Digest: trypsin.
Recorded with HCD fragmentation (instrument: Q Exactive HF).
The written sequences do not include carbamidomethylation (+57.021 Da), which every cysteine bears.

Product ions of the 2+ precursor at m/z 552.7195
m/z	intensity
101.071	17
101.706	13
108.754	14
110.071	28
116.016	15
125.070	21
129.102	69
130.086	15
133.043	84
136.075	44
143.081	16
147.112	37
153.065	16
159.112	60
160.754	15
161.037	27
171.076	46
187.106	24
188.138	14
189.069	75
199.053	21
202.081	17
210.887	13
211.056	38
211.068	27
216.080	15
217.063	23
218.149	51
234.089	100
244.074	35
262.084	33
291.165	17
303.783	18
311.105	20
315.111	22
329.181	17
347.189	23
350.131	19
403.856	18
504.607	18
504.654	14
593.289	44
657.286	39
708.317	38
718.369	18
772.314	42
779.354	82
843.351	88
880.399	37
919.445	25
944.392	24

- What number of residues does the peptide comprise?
  The peptide has 9 residues.

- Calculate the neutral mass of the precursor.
  From (m/z − 1.00728) × 2 we get 1103.424 Da.

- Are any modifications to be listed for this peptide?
  Yes. Modification(s): oxidation on M6.

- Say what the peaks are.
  [(147.11, "y1 +K"), (218.15, "y2 +A"), (347.19, "y3 +E"), (657.29, "y5 +YM[Oxidation]"), (772.31, "y6 +D"), (843.35, "y7 +A"), (944.39, "y8 +T"), (262.08, "b2 +CT"), (129.10, "y1-H2O"), (130.09, "y1-NH3"), (329.18, "y3-H2O"), (593.29, "y5-CH4SO"), (708.32, "y6-CH4SO"), (779.35, "y7-CH4SO"), (880.40, "y8-CH4SO"), (244.07, "b2-H2O"), (315.11, "b3-H2O"), (133.04, "a1"), (234.09, "a2"), (350.13, "internal ADY"), (136.08, "imm. Y")]

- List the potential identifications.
  CTADYM[Oxidation]EAK (0.99)